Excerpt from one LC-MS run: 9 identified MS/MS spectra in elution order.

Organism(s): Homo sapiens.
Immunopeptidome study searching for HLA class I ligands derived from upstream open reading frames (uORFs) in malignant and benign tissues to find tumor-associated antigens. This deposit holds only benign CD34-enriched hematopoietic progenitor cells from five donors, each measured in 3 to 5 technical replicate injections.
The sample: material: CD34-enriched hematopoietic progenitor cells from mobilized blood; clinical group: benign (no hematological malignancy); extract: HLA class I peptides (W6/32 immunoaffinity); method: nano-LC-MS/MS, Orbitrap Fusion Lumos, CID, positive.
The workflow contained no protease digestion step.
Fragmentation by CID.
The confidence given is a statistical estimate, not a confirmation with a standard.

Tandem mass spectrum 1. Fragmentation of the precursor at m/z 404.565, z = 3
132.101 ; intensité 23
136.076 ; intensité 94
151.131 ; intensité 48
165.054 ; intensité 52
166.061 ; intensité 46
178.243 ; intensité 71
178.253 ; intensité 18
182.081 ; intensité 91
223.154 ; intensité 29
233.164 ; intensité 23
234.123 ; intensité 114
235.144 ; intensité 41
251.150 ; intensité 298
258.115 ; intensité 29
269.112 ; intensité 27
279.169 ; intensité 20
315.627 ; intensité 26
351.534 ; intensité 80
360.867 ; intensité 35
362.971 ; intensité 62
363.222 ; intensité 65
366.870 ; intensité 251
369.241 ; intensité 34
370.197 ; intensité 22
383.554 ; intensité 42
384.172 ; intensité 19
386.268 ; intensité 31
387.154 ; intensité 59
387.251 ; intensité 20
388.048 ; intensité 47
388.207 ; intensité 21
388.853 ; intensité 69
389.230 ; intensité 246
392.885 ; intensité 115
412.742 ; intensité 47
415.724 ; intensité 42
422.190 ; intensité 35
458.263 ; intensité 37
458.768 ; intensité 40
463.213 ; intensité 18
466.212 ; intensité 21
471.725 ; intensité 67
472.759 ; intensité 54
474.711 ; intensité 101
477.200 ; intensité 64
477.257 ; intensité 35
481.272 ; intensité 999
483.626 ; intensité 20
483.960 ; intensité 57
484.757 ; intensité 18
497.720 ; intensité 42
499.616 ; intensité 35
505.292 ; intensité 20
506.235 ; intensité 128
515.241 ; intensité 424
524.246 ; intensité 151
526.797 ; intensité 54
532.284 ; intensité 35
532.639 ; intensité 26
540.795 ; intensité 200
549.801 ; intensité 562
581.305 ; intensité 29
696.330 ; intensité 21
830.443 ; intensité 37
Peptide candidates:
#1 IHHRFKNFL (99%)
Mods: none
Monoisotopic mass: 1210.6723 Da
Source protein: DNA replication licensing factor MCM2 (MCM2, P49736)
Fragment annotation: y1 132.101 | a2 223.154 | b2 251.150 | y2 279.169 | y8^3 366.870 | b3-18 370.197 | b3 388.207 | y6^2 412.742 | y7-17^2 472.759 | y7^2 481.272 | b8-17^2 532.284 | b8^2 540.795 | y8^2 549.801

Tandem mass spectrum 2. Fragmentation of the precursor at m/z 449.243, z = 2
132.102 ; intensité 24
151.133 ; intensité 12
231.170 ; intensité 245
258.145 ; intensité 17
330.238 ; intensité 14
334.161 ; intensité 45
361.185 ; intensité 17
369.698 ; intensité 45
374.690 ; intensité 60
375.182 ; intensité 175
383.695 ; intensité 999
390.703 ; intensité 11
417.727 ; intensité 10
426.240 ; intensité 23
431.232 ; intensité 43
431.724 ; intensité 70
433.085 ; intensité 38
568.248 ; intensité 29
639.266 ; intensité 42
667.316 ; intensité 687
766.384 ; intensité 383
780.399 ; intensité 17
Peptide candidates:
#1 SHANSAVVL (90%)
Mods: none
Monoisotopic mass: 896.4716 Da
Fragment annotation: y1 132.102 | y2 231.170 | internal SAV 258.145 | y3 330.238 | b7^2 334.161 | b8-18^2 374.690 | b8-17^2 375.182 | b8^2 383.695 | b6 568.248 | b7 667.316 | b8 766.384

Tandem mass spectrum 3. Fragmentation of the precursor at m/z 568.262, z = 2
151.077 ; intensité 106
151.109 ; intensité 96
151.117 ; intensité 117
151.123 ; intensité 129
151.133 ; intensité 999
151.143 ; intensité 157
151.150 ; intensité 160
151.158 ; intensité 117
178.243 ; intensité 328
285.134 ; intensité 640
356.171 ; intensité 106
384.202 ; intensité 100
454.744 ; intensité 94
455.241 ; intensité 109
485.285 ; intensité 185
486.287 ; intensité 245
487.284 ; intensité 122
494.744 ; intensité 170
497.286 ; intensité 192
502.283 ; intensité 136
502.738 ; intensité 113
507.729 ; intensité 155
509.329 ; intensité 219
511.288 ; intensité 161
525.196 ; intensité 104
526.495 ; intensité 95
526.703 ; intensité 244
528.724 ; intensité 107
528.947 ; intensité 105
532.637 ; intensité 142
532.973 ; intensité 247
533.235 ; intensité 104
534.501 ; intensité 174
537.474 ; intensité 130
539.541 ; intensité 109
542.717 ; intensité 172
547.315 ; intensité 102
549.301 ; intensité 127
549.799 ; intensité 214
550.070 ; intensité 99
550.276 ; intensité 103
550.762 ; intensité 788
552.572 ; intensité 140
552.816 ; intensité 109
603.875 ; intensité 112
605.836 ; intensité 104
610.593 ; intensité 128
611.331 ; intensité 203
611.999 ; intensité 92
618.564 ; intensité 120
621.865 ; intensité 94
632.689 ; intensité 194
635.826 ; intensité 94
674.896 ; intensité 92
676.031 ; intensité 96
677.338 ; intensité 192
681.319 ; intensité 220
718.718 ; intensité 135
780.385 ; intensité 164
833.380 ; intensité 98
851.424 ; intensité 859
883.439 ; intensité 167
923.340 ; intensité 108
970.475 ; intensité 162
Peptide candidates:
#1 FHVINTGNSM(+15.99) (90%)
Mods: oxidation on M10
Monoisotopic mass: 1134.5128 Da
Source protein: Integrin alpha-4 (ITGA4, P13612)
Fragment annotation: b2 285.134 | b3 384.202 | b4 497.286 | y5 525.196 | b5 611.331 | y8-18 833.380 | b8 883.439 | b9 970.475

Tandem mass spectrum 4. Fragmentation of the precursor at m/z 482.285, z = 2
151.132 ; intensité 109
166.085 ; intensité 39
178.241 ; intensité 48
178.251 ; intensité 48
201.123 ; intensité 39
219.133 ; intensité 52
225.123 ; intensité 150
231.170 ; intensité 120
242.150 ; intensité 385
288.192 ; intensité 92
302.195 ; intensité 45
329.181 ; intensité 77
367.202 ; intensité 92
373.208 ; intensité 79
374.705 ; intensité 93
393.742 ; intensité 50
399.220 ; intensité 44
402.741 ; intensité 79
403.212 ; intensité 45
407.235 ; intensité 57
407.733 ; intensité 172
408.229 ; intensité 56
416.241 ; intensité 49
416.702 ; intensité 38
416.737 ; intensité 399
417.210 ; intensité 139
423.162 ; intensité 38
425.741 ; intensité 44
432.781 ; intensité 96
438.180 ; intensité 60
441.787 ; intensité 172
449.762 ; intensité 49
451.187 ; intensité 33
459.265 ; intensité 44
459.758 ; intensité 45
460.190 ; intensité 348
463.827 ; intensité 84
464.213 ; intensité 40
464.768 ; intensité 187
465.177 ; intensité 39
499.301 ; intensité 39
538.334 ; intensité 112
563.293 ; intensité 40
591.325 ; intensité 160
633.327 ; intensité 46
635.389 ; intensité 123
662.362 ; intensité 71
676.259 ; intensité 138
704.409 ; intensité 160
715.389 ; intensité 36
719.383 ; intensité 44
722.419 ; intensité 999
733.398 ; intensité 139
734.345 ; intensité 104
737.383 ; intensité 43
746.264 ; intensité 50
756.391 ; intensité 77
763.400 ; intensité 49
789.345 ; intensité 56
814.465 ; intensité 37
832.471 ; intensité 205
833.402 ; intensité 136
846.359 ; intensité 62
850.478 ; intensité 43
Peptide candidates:
#1 IQSPHVAVL (99%)
Mods: none
Monoisotopic mass: 962.5549 Da
Source protein: Transmembrane and coiled-coil domain-containing protein 6 (TMCO6, Q96DC7)
Fragment annotation: b2-17 225.123 | y2 231.170 | b2 242.150 | b3 329.181 | b7^2 367.202 | b8-18^2 407.733 | b8^2 416.737 | y8^2 425.741 | y5 538.334 | b5 563.293 | y6 635.389 | b6 662.362 | y7-18 704.409 | b7-18 715.389 | y7 722.419 | b7 733.398 | b8 832.471 | y8 850.478

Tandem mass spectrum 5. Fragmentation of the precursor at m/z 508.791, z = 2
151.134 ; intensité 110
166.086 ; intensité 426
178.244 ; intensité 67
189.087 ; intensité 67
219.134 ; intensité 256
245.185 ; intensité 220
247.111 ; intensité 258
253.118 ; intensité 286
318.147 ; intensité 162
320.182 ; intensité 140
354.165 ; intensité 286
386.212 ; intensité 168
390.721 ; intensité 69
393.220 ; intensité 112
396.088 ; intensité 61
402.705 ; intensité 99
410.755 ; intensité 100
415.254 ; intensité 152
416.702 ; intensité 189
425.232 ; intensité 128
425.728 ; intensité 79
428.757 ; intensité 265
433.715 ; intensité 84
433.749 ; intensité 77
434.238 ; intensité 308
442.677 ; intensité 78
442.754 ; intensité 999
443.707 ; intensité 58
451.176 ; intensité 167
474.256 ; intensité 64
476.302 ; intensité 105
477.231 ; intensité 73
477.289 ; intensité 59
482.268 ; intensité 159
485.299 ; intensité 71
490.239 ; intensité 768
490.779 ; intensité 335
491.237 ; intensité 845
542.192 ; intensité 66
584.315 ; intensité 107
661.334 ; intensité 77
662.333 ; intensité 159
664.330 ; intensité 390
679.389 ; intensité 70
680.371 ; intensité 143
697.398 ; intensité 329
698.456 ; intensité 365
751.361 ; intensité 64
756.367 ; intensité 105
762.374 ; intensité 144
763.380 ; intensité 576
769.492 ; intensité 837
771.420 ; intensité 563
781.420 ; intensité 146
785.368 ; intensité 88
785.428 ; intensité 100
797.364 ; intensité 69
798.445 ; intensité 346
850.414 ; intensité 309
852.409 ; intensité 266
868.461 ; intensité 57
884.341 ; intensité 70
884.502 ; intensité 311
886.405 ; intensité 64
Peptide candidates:
#1 QREGLLTSL (90%)
Mods: none
Monoisotopic mass: 1015.5662 Da
Fragment annotation: y2 219.134 | y3 320.182 | a3 386.212 | b7-18^2 390.721 | y4-18 415.254 | b8-18^2 434.238 | b5 584.315 | b6-18 679.389 | b6-17 680.371 | b6 697.398 | b7-17 781.420 | b7 798.445
Probable co-eluting peptide: VM(+15.99)APRTVLL [z=2] - y2 245.185 | b2 247.111 | b3 318.147 | y6 698.456 | y7 769.492 | b7 771.420 | b8 884.502

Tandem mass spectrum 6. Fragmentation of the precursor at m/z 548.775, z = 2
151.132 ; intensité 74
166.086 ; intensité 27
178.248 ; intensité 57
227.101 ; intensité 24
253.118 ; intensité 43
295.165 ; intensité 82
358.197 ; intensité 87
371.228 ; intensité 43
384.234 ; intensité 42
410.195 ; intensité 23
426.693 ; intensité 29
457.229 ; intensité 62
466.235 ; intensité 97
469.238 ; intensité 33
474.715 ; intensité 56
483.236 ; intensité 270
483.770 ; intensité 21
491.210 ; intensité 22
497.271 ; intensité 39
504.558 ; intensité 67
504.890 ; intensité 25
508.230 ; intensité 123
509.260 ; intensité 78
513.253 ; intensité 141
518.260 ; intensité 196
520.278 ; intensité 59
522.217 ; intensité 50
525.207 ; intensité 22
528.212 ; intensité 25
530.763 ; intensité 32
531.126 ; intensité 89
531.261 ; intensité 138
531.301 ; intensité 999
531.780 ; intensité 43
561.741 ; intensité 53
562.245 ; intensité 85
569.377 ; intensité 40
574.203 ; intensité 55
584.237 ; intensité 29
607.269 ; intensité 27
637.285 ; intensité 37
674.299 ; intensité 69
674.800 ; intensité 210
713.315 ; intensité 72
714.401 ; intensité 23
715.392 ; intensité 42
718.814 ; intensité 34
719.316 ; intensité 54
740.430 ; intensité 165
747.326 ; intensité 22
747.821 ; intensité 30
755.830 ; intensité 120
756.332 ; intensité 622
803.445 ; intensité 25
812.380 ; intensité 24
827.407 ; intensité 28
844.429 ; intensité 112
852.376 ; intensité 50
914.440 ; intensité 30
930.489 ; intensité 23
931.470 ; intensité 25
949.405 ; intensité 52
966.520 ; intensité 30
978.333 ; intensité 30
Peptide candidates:
#1 QRVPSFESF (90%)
Mods: none
Monoisotopic mass: 1095.5349 Da
Source protein: Protein C-ets-2 (ETS2, P15036)
Fragment annotation: y1 166.086 | y2 253.118 | b6^2 358.197 | b3 384.234 | b8-18^2 457.229 | b8^2 466.235 | y6 713.315 | b6 715.392 | y7 812.380 | b7-17 827.407 | b7 844.429 | b8-17 914.440 | b8 931.470

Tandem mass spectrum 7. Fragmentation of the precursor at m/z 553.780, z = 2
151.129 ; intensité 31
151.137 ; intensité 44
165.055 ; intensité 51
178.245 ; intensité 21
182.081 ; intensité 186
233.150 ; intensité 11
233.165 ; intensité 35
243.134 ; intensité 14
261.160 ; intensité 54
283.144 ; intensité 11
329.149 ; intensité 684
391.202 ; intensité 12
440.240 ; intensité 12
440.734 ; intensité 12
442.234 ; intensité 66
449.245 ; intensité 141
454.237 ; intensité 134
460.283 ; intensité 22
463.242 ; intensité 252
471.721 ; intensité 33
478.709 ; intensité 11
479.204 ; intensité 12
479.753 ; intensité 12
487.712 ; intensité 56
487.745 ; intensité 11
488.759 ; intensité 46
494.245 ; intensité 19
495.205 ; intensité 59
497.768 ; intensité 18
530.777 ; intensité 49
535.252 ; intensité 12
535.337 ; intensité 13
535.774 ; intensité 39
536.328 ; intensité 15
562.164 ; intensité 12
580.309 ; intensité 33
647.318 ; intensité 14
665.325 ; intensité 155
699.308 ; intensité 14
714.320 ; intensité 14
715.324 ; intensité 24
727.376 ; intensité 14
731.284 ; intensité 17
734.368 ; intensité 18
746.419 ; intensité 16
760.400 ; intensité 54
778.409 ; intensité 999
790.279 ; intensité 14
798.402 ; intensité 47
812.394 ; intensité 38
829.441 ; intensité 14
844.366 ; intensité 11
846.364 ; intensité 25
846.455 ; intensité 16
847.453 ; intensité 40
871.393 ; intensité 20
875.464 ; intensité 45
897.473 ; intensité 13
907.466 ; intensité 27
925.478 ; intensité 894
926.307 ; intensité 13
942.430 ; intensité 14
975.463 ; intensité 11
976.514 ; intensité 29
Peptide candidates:
#1 TPHSEIIFY (90%)
Mods: none
Monoisotopic mass: 1105.5444 Da
Source protein: Set1/Ash2 histone methyltransferase complex subunit ASH2 (ASH2L, Q9UBL3)
Fragment annotation: y1 182.081 | internal EI 243.134 | y2 329.149 | y3 442.234 | b8-18^2 454.237 | b8^2 463.242 | y8-18^2 494.245 | b6-18 647.318 | b6 665.325 | b7-18 760.400 | b7 778.409 | b8-18 907.466 | b8 925.478
Probable co-eluting peptide: FLIRESETL [z=2] - y2 233.150 | b2 261.160 | y6 734.368 | b6 746.419 | y7 847.453 | b7 875.464 | b8 976.514

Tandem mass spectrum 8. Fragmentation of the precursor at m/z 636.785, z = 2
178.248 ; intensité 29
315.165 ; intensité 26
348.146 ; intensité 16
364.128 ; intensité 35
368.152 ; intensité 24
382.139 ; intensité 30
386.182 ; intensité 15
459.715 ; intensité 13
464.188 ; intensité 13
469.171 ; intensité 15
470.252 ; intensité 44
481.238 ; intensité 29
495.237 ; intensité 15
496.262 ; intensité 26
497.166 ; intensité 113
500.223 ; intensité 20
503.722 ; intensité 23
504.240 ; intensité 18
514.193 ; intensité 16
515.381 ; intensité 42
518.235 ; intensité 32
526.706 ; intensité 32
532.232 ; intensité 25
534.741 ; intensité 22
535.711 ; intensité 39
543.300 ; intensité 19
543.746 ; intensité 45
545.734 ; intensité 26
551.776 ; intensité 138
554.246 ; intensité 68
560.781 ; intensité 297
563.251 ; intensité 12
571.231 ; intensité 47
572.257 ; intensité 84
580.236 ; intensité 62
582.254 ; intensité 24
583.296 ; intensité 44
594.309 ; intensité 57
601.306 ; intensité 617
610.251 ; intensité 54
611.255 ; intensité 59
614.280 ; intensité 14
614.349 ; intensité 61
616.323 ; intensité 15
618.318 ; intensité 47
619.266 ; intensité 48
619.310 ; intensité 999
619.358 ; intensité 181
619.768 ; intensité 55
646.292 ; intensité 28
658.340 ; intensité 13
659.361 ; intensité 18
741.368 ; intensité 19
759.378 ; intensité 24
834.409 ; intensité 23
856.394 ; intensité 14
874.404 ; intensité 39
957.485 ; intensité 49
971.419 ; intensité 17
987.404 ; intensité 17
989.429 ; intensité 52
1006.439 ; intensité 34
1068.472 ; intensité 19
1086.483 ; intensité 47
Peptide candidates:
#1 WPDDLQNHTF (90%)
Mods: none
Monoisotopic mass: 1271.5571 Da
Source protein: HLA class II histocompatibility antigen, DM alpha chain (HLA-DMA, P28067)
Fragment annotation: y3-18 386.182 | y4-18 500.223 | b8^2 503.722 | b4 514.193 | y4 518.235 | y9-18^2 534.741 | y9^2 543.746 | b9-17^2 545.734 | b9^2 554.246 | y5 646.292 | y6-18 741.368 | y6 759.378 | y7-18 856.394 | y7 874.404 | y8-18 971.419 | y8 989.429 | b8 1006.439 | y9-18 1068.472 | y9 1086.483

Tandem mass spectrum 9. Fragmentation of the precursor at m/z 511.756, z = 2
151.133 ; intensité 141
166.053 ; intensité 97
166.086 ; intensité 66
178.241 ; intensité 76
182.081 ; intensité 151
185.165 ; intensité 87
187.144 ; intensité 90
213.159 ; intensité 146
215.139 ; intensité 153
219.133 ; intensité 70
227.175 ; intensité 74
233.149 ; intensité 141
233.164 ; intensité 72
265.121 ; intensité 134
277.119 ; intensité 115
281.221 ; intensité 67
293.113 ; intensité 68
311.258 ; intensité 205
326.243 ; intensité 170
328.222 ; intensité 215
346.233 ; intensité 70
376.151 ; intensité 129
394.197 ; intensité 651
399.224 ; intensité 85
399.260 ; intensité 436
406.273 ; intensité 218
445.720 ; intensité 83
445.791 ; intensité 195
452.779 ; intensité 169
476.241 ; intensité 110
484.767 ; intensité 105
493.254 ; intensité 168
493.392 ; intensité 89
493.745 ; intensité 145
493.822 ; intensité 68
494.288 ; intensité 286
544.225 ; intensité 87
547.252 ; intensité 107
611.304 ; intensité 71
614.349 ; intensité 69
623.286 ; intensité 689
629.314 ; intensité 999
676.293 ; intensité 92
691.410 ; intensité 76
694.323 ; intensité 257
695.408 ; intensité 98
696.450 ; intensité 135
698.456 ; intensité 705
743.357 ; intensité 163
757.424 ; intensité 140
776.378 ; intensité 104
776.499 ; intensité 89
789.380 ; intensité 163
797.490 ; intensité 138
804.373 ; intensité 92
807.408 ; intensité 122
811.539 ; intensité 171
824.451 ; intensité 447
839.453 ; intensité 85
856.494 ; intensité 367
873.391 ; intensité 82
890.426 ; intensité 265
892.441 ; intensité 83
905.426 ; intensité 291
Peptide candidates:
#1 LLDGETFEV (90%)
Mods: none
Monoisotopic mass: 1021.4968 Da
Source protein: Methanethiol oxidase (SELENBP1, Q13228)
Fragment annotation: b2 227.175 | y3 394.197 | b4 399.224 | b6-18 611.304 | b6 629.314 | b7 776.378 | b8 905.426
Probable co-eluting peptide: FLDGNELTL [z=2] - y2 233.149 | y3 346.233 | b5 547.252 | b6 676.293 | b7 789.380 | b8 890.426